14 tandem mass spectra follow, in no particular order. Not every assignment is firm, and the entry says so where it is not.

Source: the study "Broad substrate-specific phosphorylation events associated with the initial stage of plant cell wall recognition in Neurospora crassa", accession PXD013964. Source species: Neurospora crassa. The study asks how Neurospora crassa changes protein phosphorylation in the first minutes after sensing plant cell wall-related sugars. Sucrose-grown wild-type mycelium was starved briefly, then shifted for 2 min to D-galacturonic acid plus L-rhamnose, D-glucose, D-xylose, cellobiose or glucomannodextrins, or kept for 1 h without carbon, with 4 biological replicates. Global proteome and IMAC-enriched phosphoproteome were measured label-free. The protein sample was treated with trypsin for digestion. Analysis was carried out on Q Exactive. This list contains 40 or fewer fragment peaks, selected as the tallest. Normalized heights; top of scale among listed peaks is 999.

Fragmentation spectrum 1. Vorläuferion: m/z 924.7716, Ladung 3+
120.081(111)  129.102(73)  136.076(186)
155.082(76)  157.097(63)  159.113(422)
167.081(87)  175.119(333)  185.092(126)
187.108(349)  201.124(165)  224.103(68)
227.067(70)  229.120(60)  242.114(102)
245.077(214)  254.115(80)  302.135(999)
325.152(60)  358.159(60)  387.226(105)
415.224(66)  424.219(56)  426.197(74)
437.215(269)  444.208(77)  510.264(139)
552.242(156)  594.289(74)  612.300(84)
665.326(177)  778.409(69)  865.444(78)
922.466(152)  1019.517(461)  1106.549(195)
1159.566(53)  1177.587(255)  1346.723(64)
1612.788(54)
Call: SVDLPSSATSVTS(+79.97)PSVASPGSILDFDR (0.45) / SVDLPS(+79.97)SATSVTSPSVASPGSILDFDR (0.10) / SVDLPSS(+79.97)ATSVTSPSVASPGSILDFDR (0.10) / SVDLPSSATSVTSPS(+79.97)VASPGSILDFDR (0.10)
Positional isomers that this scan does not fully resolve.
Labelled peaks for the first candidate:
175.119 → y1+ +R
437.215 → y3+ +FD
552.242 → y4+ +D
665.326 → y5+ +L
778.409 → y6+ +I
865.444 → y7+ +S
922.466 → y8+ +G
1019.517 → y9+ +P
510.264 → y9++
1106.549 → y10+ +S
1177.587 → y11+ +A
187.108 → b2+ +SV
302.135 → b3+ +D
415.224 → b4+ +L
424.219 → y7-H2O++
1159.566 → y11-H2O+
159.113 → a2+
387.226 → a4+
155.082 → internal-PG
157.097 → internal-PS-CO
167.081 → internal-PS-H2O
185.092 → internal-PS
201.124 → internal-VT
224.103 → internal-SPG-H2O
229.120 → internal-DL
242.114 → internal-SPG
444.208 → internal-PSSAT
120.081 → immonium F

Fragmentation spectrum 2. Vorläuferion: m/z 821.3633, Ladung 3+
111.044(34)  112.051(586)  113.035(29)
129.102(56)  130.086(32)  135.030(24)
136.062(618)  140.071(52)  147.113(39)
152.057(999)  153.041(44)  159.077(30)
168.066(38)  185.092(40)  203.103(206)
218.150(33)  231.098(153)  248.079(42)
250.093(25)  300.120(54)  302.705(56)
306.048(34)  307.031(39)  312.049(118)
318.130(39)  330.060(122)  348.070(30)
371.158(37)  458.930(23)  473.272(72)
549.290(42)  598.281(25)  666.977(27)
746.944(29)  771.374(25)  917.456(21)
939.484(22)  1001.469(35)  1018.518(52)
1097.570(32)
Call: TESAAASGRTS(+79.97)PAPSSGRAS(+79.97)PSAAK (0.40) / TESAAAS(+79.97)GRTSPAPSSGRAS(+79.97)PSAAK (0.10) / TESAAASGRTS(+79.97)PAPS(+79.97)SGRASPSAAK (0.05) / TESAAASGRT(+79.97)SPAPSSGRAS(+79.97)PSAAK (0.05)
Positional isomers that this scan does not fully resolve.
Labelled peaks for the first candidate:
147.113 → y1+ +K
218.150 → y2+ +A
473.272 → y5+ +PSA
598.281 → y12++
231.098 → b2+ +TE
318.130 → b3+ +S
129.102 → y1-H2O+
130.086 → y1-NH3+
1097.570 → y12-H3PO4+
549.290 → y12-H3PO4++
300.120 → b3-H2O+
371.158 → b4-H2O+
1001.469 → b11-H3PO4+
203.103 → a2+

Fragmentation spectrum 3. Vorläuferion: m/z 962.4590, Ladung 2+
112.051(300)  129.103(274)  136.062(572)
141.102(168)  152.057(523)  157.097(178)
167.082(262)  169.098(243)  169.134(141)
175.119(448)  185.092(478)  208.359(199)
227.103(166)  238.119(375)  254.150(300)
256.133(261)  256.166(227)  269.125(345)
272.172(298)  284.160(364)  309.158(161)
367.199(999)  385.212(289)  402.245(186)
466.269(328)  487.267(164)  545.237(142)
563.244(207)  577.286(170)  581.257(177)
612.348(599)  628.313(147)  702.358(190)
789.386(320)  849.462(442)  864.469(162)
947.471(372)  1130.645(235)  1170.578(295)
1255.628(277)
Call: (+42.01)-AAVTVSPAAS(+79.97)PTSTTTSPR (0.85)
Theoretical neutral mass: 1922.8987 Da
Labelled peaks:
175.119 → y1+ +R
272.172 → y2+ +P
947.471 → y9+
185.092 → b2+ +(+42.01)-AA
284.160 → b3+ +V
385.212 → b4+ +T
1255.628 → y13-H3PO4+
628.313 → y13-H3PO4++
167.082 → b2-H2O+
367.199 → b4-H2O+
466.269 → b5-H2O+
157.097 → a2+
256.166 → a3+

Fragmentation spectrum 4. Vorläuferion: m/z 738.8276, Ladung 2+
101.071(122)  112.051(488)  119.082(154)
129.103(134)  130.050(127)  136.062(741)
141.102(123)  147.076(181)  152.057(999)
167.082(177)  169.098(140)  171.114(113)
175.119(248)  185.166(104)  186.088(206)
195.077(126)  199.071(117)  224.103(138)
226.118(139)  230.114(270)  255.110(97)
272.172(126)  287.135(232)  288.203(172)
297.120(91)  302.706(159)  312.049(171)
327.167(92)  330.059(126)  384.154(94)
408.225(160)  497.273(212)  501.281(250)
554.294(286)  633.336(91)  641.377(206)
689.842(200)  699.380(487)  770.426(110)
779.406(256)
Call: TQGQGQPQGPLS(+79.97)AQ (0.90)
Theoretical neutral mass: 1475.6406 Da | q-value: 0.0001
Labelled peaks:
147.076 → y1+ +Q
230.114 → b2+ +TQ
287.135 → b3+ +G
130.050 → y1-NH3+
497.273 → y5-H3PO4+
554.294 → y6-H3PO4+
779.406 → y8-H3PO4+
689.842 → p-H3PO4++
101.071 → immonium Q

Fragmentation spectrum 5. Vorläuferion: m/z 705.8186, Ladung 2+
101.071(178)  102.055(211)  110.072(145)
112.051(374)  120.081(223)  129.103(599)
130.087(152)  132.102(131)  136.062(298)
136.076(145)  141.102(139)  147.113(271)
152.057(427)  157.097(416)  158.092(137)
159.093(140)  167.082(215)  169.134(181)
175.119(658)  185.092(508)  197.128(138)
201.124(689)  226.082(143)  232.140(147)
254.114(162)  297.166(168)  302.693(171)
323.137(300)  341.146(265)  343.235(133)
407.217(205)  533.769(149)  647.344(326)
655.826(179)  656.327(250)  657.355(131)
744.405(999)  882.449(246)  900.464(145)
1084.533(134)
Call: DIPSSS(+79.97)PPVFER (0.95)
Theoretical neutral mass: 1409.6228 Da
Labelled peaks:
175.119 → y1+ +R
647.344 → y5+
744.405 → y6+ +P
158.092 → y1-NH3+
407.217 → y7-H3PO4++
900.464 → y8-H3PO4+
1084.533 → y10-H3PO4+
201.124 → a2+
102.055 → immonium E
120.081 → immonium F

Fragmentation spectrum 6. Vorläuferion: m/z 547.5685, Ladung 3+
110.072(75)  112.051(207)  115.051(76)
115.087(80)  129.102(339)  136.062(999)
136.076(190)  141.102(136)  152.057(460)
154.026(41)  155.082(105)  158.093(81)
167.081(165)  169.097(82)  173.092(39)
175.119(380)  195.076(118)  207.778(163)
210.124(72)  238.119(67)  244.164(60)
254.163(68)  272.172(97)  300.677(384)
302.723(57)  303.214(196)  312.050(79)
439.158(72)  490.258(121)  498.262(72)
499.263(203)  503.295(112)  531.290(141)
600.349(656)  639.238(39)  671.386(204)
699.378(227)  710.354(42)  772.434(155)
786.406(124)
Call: GGSS(+79.97)DAENATAPAEKR (0.45) / GGS(+79.97)SDAENATAPAEKR (0.45)
Positional isomers that this scan does not fully resolve.
Labelled peaks for the first candidate:
175.119 → y1+ +R
303.214 → y2+ +K
503.295 → y4+ +AE
600.349 → y5+ +P
300.677 → y5++
671.386 → y6+ +A
772.434 → y7+ +T
115.051 → b2+ +GG
158.093 → y1-NH3+

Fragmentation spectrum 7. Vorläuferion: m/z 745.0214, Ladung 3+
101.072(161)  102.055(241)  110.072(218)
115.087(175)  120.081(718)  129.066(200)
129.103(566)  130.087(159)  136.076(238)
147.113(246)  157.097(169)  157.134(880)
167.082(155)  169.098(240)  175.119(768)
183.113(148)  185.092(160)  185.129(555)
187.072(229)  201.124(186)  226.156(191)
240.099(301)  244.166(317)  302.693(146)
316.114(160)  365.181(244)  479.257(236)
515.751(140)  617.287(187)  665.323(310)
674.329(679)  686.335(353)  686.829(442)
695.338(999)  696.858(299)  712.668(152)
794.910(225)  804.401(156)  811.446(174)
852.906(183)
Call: ALEQSPPLASSHQSSSKSS(+79.97)PK (0.30) / ALEQSPPLASSHQSSSKS(+79.97)SPK (0.15) / ALEQSPPLASSHQSSS(+79.97)KSSPK (0.15) / ALEQSPPLASSHQS(+79.97)SSKSSPK (0.10)
Positional isomers that this scan does not fully resolve.
Labelled peaks for the first candidate:
147.113 → y1+ +K
244.166 → y2+ +P
852.906 → y16++
185.129 → b2+ +AL
129.103 → y1-H2O+
130.087 → y1-NH3+
226.156 → y2-H2O+
157.097 → y3-H3PO4++
665.323 → b13-NH3++
157.134 → a2+
101.072 → immonium Q
102.055 → immonium E
110.072 → immonium H

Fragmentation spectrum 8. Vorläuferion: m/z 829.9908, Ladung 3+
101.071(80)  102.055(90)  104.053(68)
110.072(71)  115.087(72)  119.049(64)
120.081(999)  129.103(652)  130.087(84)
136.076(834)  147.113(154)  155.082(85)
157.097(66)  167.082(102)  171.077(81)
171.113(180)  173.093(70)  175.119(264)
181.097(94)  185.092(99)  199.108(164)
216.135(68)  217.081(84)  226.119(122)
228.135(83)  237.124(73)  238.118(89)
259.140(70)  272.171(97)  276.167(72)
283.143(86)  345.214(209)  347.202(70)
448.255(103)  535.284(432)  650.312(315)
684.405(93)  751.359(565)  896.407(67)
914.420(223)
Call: MKYTFS(+79.97)DDEDDFYTDSTATR (0.40) / MKYT(+79.97)FSDDEDDFYTDSTATR (0.35) / MKY(+79.97)TFSDDEDDFYTDSTATR (0.15)
Positional isomers that this scan does not fully resolve.
Labelled peaks for the first candidate:
175.119 → y1+ +R
276.167 → y2+ +T
347.202 → y3+ +A
448.255 → y4+ +T
535.284 → y5+ +S
650.312 → y6+ +D
751.359 → y7+ +T
914.420 → y8+ +Y
259.140 → y2-NH3+
896.407 → y8-H2O+
155.082 → internal-TA-H2O
173.093 → internal-TA
217.081 → internal-TD
102.055 → immonium E
104.053 → immonium M
120.081 → immonium F
136.076 → immonium Y

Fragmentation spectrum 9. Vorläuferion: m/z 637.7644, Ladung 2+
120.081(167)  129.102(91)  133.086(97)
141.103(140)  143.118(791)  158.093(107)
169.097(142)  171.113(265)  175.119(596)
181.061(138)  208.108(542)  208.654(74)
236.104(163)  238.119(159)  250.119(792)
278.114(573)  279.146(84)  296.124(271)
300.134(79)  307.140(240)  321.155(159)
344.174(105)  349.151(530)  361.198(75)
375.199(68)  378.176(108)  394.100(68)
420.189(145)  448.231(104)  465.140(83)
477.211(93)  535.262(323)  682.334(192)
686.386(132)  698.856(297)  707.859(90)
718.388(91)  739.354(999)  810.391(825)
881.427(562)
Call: (+42.01)-SS(+79.97)PAAGFSSWR (0.85) / (+42.01)-S(+79.97)SPAAGFSSWR (0.10)
Positional isomers that this scan does not fully resolve.
Theoretical neutral mass: 1273.5129 Da
Labelled peaks for the first candidate:
175.119 → y1+ +R
361.198 → y2+ +W
448.231 → y3+ +S
535.262 → y4+ +S
682.334 → y5+ +F
739.354 → y6+ +G
810.391 → y7+ +A
881.427 → y8+ +A
394.100 → b3+ +(+42.01)-SS(+79.97)P
465.140 → b4+ +A
158.093 → y1-NH3+
344.174 → y2-NH3+
296.124 → b3-H3PO4+
141.103 → internal-PA-CO
169.097 → internal-PA
120.081 → immonium F

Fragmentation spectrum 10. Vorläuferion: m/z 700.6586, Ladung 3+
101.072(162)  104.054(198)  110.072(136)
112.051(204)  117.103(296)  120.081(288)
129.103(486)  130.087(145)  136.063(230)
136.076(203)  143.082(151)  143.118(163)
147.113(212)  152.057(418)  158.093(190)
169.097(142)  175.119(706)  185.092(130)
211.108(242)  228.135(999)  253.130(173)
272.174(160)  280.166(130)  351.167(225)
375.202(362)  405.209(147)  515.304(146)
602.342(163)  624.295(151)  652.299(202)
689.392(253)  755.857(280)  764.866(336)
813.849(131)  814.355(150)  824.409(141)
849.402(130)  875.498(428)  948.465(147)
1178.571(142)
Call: VQFVPPSS(+79.97)PTEQYRPC(+57.02)K (0.85)
Theoretical neutral mass: 2098.9547 Da
Labelled peaks:
147.113 → y1+ +K
1178.571 → y9+
813.849 → y13++
228.135 → b2+ +VQ
375.202 → b3+ +F
129.103 → y1-H2O+
130.087 → y1-NH3+
624.295 → y10-H3PO4++
764.866 → y13-H3PO4++
211.108 → b2-NH3+
101.072 → immonium Q
120.081 → immonium F
136.076 → immonium Y
814.355 → y13++ iso1

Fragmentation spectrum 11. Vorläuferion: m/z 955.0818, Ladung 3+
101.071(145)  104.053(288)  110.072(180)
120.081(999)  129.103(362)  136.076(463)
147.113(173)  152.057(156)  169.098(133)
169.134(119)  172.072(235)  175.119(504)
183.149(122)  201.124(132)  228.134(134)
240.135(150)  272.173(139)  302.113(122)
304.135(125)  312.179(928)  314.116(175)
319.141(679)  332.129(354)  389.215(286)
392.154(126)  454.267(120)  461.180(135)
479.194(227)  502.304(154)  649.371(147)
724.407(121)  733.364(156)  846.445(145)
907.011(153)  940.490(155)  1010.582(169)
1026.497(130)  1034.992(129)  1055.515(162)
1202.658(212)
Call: NGFYSQPGNNFSNTS(+79.97)IDSEALLDHR (0.40) / NGFYSQPGNNFS(+79.97)NTSIDSEALLDHR (0.30) / NGFYSQPGNNFSNT(+79.97)SIDSEALLDHR (0.20)
Positional isomers that this scan does not fully resolve.
Labelled peaks for the first candidate:
175.119 → y1+ +R
312.179 → y2+ +H
724.407 → y6+
940.490 → y8+ +SE
1055.515 → y9+ +D
172.072 → b2+ +NG
319.141 → b3+ +F
1034.992 → y19-H3PO4++
302.113 → b3-NH3+
101.071 → immonium Q
110.072 → immonium H
120.081 → immonium F
136.076 → immonium Y

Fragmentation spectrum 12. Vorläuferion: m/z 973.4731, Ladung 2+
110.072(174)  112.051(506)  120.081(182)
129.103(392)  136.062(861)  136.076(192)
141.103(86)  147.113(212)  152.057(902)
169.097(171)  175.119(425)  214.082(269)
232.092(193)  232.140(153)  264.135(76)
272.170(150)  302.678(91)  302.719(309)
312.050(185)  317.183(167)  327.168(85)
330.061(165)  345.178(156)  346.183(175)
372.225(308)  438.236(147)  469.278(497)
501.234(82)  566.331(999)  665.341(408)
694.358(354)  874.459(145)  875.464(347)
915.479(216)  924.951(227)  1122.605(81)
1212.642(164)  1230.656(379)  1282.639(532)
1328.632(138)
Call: SSGLSSVPASRPSS(+79.97)PPPGAK (0.65) / SSGLSSVPAS(+79.97)RPSSPPPGAK (0.10) / SSGLSSVPASRPS(+79.97)SPPPGAK (0.10)
Positional isomers that this scan does not fully resolve.
Labelled peaks for the first candidate:
147.113 → y1+ +K
372.225 → y4+ +PGA
469.278 → y5+ +P
566.331 → y6+ +P
1328.632 → y13+
232.092 → b3+ +SSG
345.178 → b4+ +L
129.103 → y1-H2O+
1230.656 → y13-H3PO4+
214.082 → b3-H2O+
327.168 → b4-H2O+
501.234 → b6-H2O+
1282.639 → b14-H3PO4+
317.183 → a4+

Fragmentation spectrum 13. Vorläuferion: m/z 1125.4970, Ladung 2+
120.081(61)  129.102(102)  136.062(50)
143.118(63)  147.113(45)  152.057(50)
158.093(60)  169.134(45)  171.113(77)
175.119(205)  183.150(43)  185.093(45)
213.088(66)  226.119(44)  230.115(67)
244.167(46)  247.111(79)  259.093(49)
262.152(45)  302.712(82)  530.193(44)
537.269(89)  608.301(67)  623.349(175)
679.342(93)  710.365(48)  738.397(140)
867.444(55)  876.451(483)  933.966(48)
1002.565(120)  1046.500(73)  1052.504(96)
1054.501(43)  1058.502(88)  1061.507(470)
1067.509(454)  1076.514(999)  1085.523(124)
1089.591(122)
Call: (+42.01)-S(+79.97)SSDFETERSPLLAASTSSR (0.45) / (+42.01)-SSS(+79.97)DFETERSPLLAASTSSR (0.35) / (+42.01)-SS(+79.97)SDFETERSPLLAASTSSR (0.20)
Positional isomers that this scan does not fully resolve.
Labelled peaks for the first candidate:
175.119 → y1+ +R
262.152 → y2+ +S
537.269 → y5+ +STS
608.301 → y6+ +A
679.342 → y7+ +A
1002.565 → y10+ +PLL
1089.591 → y11+ +S
623.349 → y12++ +R
738.397 → y14++ +TE
876.451 → y16++ +FE
933.966 → y17++ +D
158.093 → y1-NH3+
867.444 → y16-H2O++
1076.514 → p-H3PO4++
185.093 → internal-SP
230.115 → internal-AAS
120.081 → immonium F

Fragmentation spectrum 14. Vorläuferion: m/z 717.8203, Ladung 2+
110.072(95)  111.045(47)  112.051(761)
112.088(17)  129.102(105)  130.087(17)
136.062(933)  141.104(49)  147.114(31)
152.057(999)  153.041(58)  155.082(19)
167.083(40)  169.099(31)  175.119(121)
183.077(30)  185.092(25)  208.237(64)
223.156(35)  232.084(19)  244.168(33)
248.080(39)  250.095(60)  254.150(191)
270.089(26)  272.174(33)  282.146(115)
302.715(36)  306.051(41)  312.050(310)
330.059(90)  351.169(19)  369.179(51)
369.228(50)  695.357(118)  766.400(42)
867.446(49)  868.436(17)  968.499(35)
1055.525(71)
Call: (+42.01)-AS(+79.97)VSTTAPNAHTR (0.85)
Theoretical neutral mass: 1433.6300 Da | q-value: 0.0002
Labelled peaks:
175.119 → y1+ +R
695.357 → y6+
766.400 → y7+ +A
867.446 → y8+ +T
968.499 → y9+ +T
1055.525 → y10+ +S
183.077 → b2-H3PO4+
282.146 → b3-H3PO4+
369.179 → b4-H3PO4+
110.072 → immonium H
112.088 → immonium R-NH3